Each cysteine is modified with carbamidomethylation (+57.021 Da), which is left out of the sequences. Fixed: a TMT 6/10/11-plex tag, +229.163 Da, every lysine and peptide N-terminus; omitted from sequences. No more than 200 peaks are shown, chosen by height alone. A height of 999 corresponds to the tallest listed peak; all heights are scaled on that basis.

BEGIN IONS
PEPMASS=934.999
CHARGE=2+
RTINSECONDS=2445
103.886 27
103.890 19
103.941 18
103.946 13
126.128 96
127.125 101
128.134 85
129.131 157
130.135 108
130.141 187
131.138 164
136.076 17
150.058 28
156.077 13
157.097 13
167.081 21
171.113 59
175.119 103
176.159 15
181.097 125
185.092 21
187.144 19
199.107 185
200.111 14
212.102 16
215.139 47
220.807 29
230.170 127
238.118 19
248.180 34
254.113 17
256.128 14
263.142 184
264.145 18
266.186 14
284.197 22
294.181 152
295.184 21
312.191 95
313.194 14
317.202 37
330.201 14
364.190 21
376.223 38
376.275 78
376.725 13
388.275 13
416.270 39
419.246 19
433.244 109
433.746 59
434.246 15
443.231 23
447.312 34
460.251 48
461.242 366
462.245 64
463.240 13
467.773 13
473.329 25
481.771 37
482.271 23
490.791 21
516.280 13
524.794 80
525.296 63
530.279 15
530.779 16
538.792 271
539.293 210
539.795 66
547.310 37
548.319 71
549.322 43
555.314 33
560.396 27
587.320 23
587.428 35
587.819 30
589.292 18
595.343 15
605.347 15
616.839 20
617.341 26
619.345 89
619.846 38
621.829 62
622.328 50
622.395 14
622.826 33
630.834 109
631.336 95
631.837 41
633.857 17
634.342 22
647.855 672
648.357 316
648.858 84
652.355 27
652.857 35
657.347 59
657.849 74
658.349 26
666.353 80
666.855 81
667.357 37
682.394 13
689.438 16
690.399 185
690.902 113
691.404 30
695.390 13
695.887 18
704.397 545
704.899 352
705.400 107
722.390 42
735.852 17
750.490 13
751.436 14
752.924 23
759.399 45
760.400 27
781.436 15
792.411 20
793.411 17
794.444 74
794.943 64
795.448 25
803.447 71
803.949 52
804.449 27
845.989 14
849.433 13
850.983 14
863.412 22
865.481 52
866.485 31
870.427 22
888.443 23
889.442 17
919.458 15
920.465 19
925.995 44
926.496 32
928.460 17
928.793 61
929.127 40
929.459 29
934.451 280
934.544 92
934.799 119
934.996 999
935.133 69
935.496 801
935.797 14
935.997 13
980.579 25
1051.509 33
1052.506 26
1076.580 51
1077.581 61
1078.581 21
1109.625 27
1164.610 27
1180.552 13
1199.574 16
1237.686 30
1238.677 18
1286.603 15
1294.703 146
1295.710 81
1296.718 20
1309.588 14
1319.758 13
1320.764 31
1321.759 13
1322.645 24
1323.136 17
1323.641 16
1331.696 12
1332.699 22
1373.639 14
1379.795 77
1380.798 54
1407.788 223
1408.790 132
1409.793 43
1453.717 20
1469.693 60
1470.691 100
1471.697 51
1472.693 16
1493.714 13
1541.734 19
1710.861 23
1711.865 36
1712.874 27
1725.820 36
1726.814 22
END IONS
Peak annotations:
* 376.275 = y1
* 447.312 = y2
* 560.396 = y3
* 689.438 = y4
* 1077.581 = y8
* 1164.610 = y9
* 1453.717 = y12
* 317.202 = b1
* 416.270 = b2
* 547.310 = b3
* 634.342 = b4
* 792.411 = b6
* 849.433 = b7
* 920.465 = b8
* 1051.509 = b9
* 1180.552 = b10
* 1309.588 = b11
* 1493.714 = b13
* 530.779 = y8-NH3 2+
* 388.275 = a2
* 925.995 = prec-H2O 2+
* 934.996 = prec 2+
* 230.170 = cleaved tag
* 126.128 = reporter
* 127.125 = reporter
* 128.134 = reporter
* 129.131 = reporter
* 130.135 = reporter
* 130.141 = reporter
* 131.138 = reporter
* 793.411 = b6 isotope
* 926.496 = prec-H2O 2+ isotope
* 935.496 = prec 2+ isotope
* 935.997 = prec 2+ 2nd isotope
* 1052.506 = b9 isotope
* 1078.581 = y8 isotope
Leading candidate: SVMSASGAMEELAK
Conf.: 90%
Monoisotopic mass: 1867.9789 Da | Matched intensity: 27% | Taxon: Oceanidesulfovibrio marinus | Order taken from the database: none

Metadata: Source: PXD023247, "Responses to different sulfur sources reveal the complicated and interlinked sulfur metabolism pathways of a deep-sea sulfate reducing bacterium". The sample derives from Oceanidesulfovibrio marinus. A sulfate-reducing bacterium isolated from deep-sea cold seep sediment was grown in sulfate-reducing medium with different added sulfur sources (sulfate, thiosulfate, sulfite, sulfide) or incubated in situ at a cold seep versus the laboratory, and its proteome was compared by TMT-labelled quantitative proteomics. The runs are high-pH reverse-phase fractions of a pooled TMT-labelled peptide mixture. Sample details: run type: fraction series; strain: CS1; material: cells. Cleaved with trypsin. Mass spectrometer Q Exactive Plus, fragmentation HCD.